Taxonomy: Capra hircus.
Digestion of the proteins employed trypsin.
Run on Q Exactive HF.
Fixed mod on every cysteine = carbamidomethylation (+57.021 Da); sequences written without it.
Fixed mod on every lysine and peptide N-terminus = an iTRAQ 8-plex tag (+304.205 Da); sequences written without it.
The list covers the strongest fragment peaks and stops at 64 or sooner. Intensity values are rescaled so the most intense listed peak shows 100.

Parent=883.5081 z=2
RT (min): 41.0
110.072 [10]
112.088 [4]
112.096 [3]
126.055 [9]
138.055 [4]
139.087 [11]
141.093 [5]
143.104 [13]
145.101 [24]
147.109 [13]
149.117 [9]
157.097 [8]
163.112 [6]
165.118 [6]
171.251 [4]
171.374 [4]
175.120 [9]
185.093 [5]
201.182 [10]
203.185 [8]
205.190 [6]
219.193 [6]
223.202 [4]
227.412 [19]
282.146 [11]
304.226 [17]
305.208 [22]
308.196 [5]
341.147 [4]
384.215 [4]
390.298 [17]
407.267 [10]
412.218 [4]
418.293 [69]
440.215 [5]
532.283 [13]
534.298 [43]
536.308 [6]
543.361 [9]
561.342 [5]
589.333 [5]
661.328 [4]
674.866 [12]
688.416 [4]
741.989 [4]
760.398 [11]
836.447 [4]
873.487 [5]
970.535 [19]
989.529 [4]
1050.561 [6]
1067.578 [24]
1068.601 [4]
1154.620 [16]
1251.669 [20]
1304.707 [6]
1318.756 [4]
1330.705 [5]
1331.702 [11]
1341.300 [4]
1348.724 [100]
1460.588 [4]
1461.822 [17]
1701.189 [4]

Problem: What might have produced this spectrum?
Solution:
- LPPSPPIVETAQGR (99%)

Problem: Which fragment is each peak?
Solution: imm R-NH3 112.088, PS-CO internal 157.097, y1 175.120, PS internal 185.093, PPS internal 282.146, PPI internal 308.196, a1 390.298, PPIV internal 407.267, b1 418.293, y5 532.283, y10++ 534.298, PPIVE internal 536.308, PPSPPI internal 589.333, y6 661.328, y13++ 674.866, y7 760.398, y8 873.487, y9 970.535, y10-NH3 1050.561, y10 1067.578, y11 1154.620, y12 1251.669, y13-H2O 1330.705, y13-NH3 1331.702, y13 1348.724

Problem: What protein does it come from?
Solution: Carboxylic ester hydrolase (LOC102188340, A0A452G5N9), residues 19 to 32.